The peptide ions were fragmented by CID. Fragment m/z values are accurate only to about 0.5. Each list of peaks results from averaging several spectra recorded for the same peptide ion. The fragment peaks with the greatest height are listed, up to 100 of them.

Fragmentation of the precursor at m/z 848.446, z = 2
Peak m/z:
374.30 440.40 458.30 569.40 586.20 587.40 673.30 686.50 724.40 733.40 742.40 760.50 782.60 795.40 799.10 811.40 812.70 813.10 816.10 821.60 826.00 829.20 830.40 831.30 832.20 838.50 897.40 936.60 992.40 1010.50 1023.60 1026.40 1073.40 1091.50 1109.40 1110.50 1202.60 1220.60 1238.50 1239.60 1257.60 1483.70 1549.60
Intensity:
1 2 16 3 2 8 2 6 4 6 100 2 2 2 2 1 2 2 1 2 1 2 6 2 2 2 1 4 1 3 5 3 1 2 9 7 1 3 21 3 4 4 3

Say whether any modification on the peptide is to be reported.
No.

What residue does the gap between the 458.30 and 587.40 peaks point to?
The gap equals 129.10 and corresponds to glutamate (E), which has a residue mass of 129.04.

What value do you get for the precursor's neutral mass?
With 1.00728 as the proton mass, (m/z − 1.00728) × 2 = 1694.877 Da.

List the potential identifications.
#1 VLPEFSSSYVEPTIK	almost certain, 99%

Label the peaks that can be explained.
y4-H2O at 440.40 | y4 at 458.30 | y5-H2O at 569.40 | b5 at 586.20 | y5 at 587.40 | y6 at 686.50 | y13-H2O(2+) at 733.40 | y13(2+) or b7-H2O at 742.40 | b8-H2O at 829.20 | b8-NH3 at 830.40 | y8 at 936.60 | b9 at 1010.50 | y9 at 1023.60 | b10-H2O at 1091.50 | b10 at 1109.40 | b11-H2O at 1220.60 | b11 at 1238.50 | y11 at 1257.60 | y13 at 1483.70 | b14 at 1549.60

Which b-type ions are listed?
b5, b9, b10, b11 and b14.

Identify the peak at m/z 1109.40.
m/z 1109.40 is identified as b10, representing the first 10 residues (VLPEFSSSYV), charge 1+.

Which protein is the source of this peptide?
U3 small nucleolar RNA-associated protein 10 (utp10, O60179), residues 1297 to 1311.